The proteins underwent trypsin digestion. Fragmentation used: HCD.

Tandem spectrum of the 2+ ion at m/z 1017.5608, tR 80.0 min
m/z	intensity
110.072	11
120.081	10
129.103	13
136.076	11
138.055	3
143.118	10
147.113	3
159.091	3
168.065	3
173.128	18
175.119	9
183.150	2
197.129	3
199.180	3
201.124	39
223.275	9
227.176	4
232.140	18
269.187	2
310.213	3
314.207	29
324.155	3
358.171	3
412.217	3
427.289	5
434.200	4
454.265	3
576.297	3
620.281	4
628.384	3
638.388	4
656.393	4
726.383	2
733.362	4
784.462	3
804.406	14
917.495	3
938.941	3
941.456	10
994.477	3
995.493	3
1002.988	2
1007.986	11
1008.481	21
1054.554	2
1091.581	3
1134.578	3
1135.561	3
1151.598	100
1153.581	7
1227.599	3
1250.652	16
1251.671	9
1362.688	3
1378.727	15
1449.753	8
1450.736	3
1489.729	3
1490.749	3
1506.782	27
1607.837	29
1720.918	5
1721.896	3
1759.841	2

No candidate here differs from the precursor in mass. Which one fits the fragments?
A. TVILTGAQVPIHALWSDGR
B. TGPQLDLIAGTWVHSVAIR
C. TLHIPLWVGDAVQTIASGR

Chosen: A (TVILTGAQVPIHALWSDGR). b and y ions with a match: 22 for A, 1 for B and 2 for C.

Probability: 99%
Assignments: 1151.60 is y10; 201.12 is b2; 314.21 is b3; 1607.84 is y15; 1506.78 is y14; 232.14 is y2; 173.13 is a2; 1250.65 is y11; 1378.73 is y12; 804.41 is y7; 110.07 is imm(H); 941.46 is y8; 175.12 is y1; 1449.75 is y13; 1720.92 is y16; 427.29 is b4; 434.20 is y4; 733.36 is y6; 638.39 is b7-18; 620.28 is y5; 227.18 is internal-IL; 656.39 is b7; 917.50 is y17^2; 197.13 is internal-VP; 159.09 is imm(W); 199.18 is internal-IL-28; 358.17 is internal-TGAQ; 576.30 is y10^2; 310.21 is internal-VPI; 1489.73 is y14-17; 1134.58 is y10-17; 784.46 is b8; 1054.55 is y9